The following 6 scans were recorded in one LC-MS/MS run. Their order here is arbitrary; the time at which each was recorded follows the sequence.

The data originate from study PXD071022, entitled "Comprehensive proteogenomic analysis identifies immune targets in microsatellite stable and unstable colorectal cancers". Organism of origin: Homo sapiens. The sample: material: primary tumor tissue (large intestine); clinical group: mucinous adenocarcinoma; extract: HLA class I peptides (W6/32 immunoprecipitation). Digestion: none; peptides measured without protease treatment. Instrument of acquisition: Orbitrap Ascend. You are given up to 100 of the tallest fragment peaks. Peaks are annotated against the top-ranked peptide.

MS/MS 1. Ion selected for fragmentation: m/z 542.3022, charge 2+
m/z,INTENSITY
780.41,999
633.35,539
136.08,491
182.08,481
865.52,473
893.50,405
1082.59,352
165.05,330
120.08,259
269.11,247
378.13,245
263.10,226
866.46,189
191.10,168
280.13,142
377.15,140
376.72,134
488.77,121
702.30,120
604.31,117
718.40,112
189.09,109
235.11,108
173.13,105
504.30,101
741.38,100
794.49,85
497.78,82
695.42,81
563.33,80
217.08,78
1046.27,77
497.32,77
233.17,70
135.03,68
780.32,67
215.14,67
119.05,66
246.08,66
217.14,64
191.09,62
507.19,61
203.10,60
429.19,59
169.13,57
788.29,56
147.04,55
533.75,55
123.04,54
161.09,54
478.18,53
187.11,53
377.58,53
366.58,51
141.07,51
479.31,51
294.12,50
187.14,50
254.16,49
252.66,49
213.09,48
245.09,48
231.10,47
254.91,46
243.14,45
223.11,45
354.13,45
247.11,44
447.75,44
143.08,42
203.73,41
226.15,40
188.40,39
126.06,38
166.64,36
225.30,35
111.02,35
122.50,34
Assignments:
191.10,y(2)+ +TA
254.16,b(2)+ +RP
504.30,b(4)+ +LH
252.66,b(4)++
633.35,b(5)+ +E
780.41,b(6)+ +F
893.50,b(7)+ +I
497.78,b(8)++ +T
488.77,b(8)-H2O++
120.08,Imm-F
Suggested sequence: RPLHEFITA
ID confidence: 0.99
Eluted at 53.2 min

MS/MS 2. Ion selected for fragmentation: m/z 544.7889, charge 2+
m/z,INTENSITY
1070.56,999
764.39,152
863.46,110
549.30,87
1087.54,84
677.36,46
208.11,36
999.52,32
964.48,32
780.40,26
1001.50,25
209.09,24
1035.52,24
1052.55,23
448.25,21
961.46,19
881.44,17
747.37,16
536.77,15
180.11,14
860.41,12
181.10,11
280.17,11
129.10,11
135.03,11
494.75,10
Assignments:
448.25,y(4)+
549.30,y(5)+ +T
677.36,y(6)+ +Q
764.39,y(7)+ +S
863.46,y(8)+ +V
999.52,b(9)+
747.37,y(7)-NH3+
208.11,b(2)-H2O+
209.09,b(2)-NH3+
780.40,b(7)-NH3+
881.44,b(8)-NH3+
Suggested sequence: QPVSQTRTTA
ID confidence: 0.99
Eluted at 14.3 min

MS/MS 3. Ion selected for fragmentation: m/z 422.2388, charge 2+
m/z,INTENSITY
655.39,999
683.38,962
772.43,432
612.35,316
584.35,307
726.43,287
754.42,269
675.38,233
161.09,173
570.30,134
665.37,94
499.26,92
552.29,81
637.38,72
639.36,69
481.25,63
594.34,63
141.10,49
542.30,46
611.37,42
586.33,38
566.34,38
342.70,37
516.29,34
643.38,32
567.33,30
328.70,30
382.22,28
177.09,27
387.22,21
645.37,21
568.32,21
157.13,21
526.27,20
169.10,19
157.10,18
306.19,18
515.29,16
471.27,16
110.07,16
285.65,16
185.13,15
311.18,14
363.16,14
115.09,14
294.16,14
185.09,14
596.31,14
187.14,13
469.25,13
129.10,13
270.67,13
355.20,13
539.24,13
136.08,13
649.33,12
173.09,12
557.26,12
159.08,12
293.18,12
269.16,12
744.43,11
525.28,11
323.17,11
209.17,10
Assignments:
161.09,y(2)+ +AA
675.38,y(7)+
772.43,y(8)+ +P
169.10,b(2)+ +AP
382.22,b(4)+ +GR
469.25,b(5)+ +S
570.30,b(6)+ +T
285.65,b(6)++
683.38,b(7)+ +L
754.42,b(8)+ +A
552.29,b(6)-H2O+
665.37,b(7)-H2O+
141.10,a(2)+
542.30,a(6)+
655.39,a(7)+
726.43,a(8)+
157.13,internal LA-CO
185.13,internal LA
311.18,internal PGR
499.26,internal PGRST
612.35,internal PGRSTL
Suggested sequence: APGRSTLAA
ID confidence: 0.99
Eluted at 23.7 min

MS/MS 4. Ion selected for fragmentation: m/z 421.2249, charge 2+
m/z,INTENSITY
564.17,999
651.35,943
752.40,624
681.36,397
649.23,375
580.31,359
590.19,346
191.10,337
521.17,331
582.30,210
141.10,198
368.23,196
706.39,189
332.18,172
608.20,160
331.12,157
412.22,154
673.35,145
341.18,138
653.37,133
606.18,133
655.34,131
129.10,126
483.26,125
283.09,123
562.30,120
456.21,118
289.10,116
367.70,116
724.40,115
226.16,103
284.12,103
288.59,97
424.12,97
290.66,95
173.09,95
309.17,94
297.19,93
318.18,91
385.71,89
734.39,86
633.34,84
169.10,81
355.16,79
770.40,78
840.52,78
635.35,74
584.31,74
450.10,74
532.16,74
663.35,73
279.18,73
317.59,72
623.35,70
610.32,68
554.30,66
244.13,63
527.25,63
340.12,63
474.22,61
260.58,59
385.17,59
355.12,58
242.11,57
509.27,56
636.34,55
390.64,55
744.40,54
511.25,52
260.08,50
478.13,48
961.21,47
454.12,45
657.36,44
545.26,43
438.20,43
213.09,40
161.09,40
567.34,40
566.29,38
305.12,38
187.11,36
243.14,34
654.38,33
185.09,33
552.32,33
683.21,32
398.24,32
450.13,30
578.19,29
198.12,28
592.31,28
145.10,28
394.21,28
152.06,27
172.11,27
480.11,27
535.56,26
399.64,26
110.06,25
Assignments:
191.10,y(2)+ +TA
474.22,y(5)+ +PDA
545.26,y(6)+ +A
673.35,y(7)+ +K
770.40,y(8)+ +P
385.71,y(8)++
169.10,b(2)+ +AP
297.19,b(3)+ +K
368.23,b(4)+ +A
580.31,b(6)+ +PD
290.66,b(6)++
651.35,b(7)+ +A
752.40,b(8)+ +T
173.09,y(2)-H2O+
244.13,y(3)-H2O+
456.21,y(5)-H2O+
527.25,y(6)-H2O+
655.34,y(7)-H2O+
279.18,b(3)-H2O+
562.30,b(6)-H2O+
633.34,b(7)-H2O+
734.39,b(8)-H2O+
367.70,b(8)-H2O++
141.10,a(2)+
552.32,a(6)+
623.35,a(7)+
724.40,a(8)+
412.22,prec-H2O++
284.12,internal APD
355.16,internal APDA
385.17,internal PDAT
509.27,internal PKAPD
Suggested sequence: APKAPDATA
ID confidence: 0.99
Eluted at 18.0 min

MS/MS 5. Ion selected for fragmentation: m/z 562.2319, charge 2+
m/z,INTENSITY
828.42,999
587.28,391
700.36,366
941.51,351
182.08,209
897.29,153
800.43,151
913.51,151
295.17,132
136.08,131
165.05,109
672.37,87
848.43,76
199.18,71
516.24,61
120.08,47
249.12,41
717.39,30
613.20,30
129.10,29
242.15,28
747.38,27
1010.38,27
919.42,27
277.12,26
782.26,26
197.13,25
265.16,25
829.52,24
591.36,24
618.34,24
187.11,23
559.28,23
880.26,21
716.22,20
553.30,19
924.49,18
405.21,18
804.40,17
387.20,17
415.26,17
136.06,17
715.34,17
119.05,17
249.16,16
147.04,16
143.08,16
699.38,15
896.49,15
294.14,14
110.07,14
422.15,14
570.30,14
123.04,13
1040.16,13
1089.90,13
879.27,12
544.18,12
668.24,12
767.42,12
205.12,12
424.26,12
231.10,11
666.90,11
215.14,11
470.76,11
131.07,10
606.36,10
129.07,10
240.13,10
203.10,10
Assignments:
182.08,y(1)+ +Y
422.15,y(3)+ +HC
782.26,y(6)+ +DMN
897.29,y(7)+ +D
1010.38,y(8)+ +L
879.27,y(7)-H2O+
880.26,y(7)-NH3+
199.18,a(2)+
110.07,Imm-H
136.08,Imm-Y
Suggested sequence: LLDDMNHCY
ID confidence: 0.99
Eluted at 66.6 min

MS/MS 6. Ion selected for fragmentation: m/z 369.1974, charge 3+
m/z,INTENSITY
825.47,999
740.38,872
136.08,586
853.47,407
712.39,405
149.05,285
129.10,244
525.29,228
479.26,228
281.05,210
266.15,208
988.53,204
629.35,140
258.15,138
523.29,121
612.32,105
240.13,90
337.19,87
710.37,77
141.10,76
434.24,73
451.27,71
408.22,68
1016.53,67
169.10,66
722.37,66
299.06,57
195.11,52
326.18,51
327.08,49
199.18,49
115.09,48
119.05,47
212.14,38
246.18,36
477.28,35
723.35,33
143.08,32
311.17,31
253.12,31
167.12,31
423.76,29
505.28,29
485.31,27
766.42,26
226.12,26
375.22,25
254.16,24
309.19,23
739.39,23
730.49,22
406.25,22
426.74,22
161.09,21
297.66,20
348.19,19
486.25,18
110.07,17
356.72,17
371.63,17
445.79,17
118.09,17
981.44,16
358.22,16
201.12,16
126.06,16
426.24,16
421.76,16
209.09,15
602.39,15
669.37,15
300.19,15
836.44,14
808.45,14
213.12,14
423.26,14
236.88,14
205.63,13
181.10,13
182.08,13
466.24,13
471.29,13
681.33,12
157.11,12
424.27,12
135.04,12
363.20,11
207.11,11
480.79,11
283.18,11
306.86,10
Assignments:
253.12,y(2)+ +YA
254.16,b(2)+ +RP
205.63,b(3)++ +R
525.29,b(4)+ +D
612.32,b(5)+ +S
740.38,b(6)+ +Q
853.47,b(7)+ +L
1016.53,b(8)+ +Y
297.66,b(5)-H2O++
722.37,b(6)-H2O+
723.35,b(6)-NH3+
836.44,b(7)-NH3+
712.39,a(6)+
825.47,a(7)+
988.53,a(8)+
136.08,Imm-Y
Suggested sequence: RPRDSQLYA
ID confidence: 0.99
Eluted at 26.4 min